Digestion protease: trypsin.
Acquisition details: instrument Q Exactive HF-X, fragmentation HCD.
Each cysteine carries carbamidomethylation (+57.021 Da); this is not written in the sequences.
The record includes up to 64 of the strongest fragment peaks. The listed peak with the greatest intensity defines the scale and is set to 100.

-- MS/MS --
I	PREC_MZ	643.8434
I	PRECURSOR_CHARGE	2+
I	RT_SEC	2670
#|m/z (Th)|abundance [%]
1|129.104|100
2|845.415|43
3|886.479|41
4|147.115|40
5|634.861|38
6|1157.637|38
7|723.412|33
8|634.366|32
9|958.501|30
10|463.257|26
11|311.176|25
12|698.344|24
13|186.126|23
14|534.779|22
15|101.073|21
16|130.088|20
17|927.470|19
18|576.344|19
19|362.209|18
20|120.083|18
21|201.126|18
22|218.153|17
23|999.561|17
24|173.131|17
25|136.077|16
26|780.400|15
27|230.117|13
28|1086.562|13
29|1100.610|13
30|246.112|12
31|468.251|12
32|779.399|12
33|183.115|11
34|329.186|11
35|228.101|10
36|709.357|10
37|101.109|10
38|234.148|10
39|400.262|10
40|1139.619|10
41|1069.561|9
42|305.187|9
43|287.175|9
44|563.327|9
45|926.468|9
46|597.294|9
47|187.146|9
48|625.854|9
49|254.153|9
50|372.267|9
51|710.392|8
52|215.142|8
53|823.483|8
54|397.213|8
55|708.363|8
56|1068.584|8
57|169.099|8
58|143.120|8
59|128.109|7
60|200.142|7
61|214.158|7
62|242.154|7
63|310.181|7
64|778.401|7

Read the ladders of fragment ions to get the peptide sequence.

Since the precursor at m/z 643.8434 has charge 2+, its neutral mass is 1285.672 Da.

Reading the y ions from the C-terminus, with water plus a proton (19.018) as the start:
y1 147.115: +128.097 = K
y2 234.148: +87.033 = S
y3 397.213: +163.065 = Y
y4 468.251: +71.038 = A
y5 597.294: +129.043 = E
y6 698.344: +101.050 = T
y7 845.415: +147.071 = F
y8 958.501: +113.086 = L/I
y9 1086.562: +128.061 = Q
Gap from the last y ion to MH+: 200.12 = a mass that would fit L/I + S, or T + V

Beginning at a proton (1.007), read the b ions from the N-terminus:
b2 201.126: +200.119 = a mass that would fit L/I + S, or T + V
b3 329.186: +128.060 = Q

The steps fix (200.119 Da)QLFTEAYSK, where a mass stands for residues that they leave open. Each L may be isoleucine.

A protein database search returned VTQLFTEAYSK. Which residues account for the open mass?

Gap 200.119 -> VT (200.116)
Calculated mass 1285.655 Da; observed 1285.672 Da.

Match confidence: firm, 99%
Peak labels: 101.07 Q immonium; 101.11 K immonium; 120.08 F immonium; 129.10 y1-H2O; 130.09 y1-NH3; 136.08 Y immonium; 147.12 y1; 173.13 a2; 183.12 b2-H2O; 201.13 b2; 234.15 y2; 311.18 b3-H2O; 329.19 b3; 397.21 y3; 468.25 y4; 534.78 y9-H2O^2+; 597.29 y5; 698.34 y6; 845.42 y7; 958.50 y8; 1086.56 y9
Likely co-fragmented peptide: KGTLYFLTGSAK (2+), giving 186.13 b2; 218.15 y2; 287.18 b3; 305.19 y3; 362.21 y4; 400.26 b4; 463.26 y5; 563.33 b5; 576.34 y6; 710.39 b6; 723.41 y7; 823.48 b7; 886.48 y8; 999.56 y9; 1068.58 b10; 1100.61 y10; 1139.62 b11; 1157.64 y11